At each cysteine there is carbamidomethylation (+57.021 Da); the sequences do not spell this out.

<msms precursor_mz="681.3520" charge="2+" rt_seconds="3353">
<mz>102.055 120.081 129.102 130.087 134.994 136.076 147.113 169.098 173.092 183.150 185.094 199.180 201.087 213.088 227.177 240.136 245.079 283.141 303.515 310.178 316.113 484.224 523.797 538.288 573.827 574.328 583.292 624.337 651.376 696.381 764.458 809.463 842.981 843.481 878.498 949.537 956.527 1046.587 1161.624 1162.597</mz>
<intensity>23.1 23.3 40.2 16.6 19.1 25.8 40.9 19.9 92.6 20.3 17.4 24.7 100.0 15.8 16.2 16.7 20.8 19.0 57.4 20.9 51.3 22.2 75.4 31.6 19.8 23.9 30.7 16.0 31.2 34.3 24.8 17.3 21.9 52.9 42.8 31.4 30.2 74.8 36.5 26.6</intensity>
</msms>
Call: AEDPANLLDLYK
Posterior probability: 99%
Mods: none; Chemical formula: C61H96N14O21; Monoisotopic mass: 1360.6874 Da; Bond coverage: 9 of 11; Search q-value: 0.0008; Source protein: Glutamyl-tRNA(Gln) amidotransferase subunit A (gatA, A0ABT6TL19); Residues the ladder does not order: A1-E2, D9-L10
Peaks accounted for:
201.087 → b2
173.092 → a2
523.797 → y9(2+)
1046.587 → y9
316.113 → b3
878.498 → y7
147.113 → y1
129.102 → y1-18
1161.624 → y10
538.288 → y4
949.537 → y8
651.376 → y5
136.076 → imm Y
764.458 → y6
199.180 → internal LL-28
102.055 → imm E
310.178 → y2
245.079 → internal ED
169.098 → internal PA
283.141 → internal PAN
185.094 → internal DP-28
130.087 → y1-17
227.177 → internal LL
624.337 → internal PANLLD
213.088 → internal DP

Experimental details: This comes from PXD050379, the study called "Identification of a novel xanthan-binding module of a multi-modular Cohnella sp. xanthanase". Organism of origin: Cohnella sp. Conditions of this sample: strain: 56 VKM B-36720; genome: JAZDQE000000000; material: culture supernatant (secretome); extract: in-gel tryptic digest. Protease for the digest: trypsin. Instrument: Q Exactive HF; fragmentation: HCD.